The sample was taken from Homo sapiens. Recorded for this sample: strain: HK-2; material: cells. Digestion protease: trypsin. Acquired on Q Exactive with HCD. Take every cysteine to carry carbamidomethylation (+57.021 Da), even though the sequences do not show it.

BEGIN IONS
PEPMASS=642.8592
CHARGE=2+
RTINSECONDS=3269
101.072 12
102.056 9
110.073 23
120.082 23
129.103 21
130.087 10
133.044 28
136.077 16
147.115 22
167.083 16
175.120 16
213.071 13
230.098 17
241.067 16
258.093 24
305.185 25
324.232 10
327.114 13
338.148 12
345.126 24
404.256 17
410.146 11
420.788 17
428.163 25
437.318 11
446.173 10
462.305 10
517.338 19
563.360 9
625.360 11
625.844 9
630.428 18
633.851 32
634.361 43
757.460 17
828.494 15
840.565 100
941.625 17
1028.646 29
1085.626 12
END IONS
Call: QAEQALQDILR [low]
Precursor neutral mass: 1283.704 Da
Explained peaks: 175.120: y1, 757.460: y6, 828.494: y7, 101.072: a1, 633.851: precursor-H2O^2+, 102.056: imm. E